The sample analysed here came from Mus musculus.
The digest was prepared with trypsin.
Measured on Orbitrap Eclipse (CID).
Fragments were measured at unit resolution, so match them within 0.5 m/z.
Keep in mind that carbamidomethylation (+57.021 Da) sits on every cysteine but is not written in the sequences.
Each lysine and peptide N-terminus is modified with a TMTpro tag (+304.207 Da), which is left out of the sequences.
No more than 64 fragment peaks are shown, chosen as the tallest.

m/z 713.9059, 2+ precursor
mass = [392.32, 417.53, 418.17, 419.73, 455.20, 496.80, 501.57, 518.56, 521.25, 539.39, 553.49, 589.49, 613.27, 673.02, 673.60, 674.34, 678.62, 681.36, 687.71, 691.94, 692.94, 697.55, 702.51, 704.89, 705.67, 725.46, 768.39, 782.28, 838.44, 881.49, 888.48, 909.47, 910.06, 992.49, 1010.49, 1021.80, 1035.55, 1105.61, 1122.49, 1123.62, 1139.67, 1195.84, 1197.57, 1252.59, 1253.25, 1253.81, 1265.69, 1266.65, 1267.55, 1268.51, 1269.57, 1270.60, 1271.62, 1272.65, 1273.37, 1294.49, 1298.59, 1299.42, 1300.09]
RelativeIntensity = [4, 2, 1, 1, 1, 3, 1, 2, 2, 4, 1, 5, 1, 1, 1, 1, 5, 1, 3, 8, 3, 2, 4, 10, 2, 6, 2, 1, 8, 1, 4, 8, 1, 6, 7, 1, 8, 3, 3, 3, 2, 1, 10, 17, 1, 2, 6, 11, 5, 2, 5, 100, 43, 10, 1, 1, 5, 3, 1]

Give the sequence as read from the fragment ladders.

For the precursor at m/z 713.9059 in charge state 2+, the neutral mass is 1425.797 Da.

y series, read from the C-terminus, beginning at water plus a proton (19.018):
y? 589.49: +570.47 = a stretch that the mass alone does not identify
y? 702.51: +113.02 = L/I
y? 888.48: +185.97 = W
y? 1035.55: +147.07 = F
Final y -> MH+: 391.25 = S with the terminal +304.21

Beginning at a proton (1.007), read the b ions from the N-terminus:
b1 392.32: +391.31 = S with the terminal +304.21
b2 539.39: +147.07 = F
b3 725.46: +186.07 = W
b4 838.44: +112.98 = L/I
b5 909.47: +71.03 = A
b6 1010.49: +101.02 = T
b8 1252.59: +242.10 = a gap, perhaps E + L/I, or N + Q
Whole peptide (MH+, less water) minus the last b ion: 156.20 = R

Combined: SFWLAT[242.10]R. These steps give only the mass of each gap. Leu and Ile weigh the same, so both are written L.

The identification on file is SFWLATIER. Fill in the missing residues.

IE weighs 242.127, for the gap of 242.10.
Peptide mass: 1425.794 Da (calculated).

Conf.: 99%
Identified fragments: b(1)+ (392.32), b(2)-H2O+ (521.25), b(2)+ (539.39), y(5)+ (589.49), y(6)+ (702.51), parent-H2O++ (704.89), b(3)+ (725.46), b(4)+ (838.44), y(7)+ (888.48), b(5)+ (909.47), b(6)-H2O+ (992.49), b(6)+ (1010.49), y(8)+ (1035.55), b(7)-H2O+ (1105.61), b(8)+ (1252.59)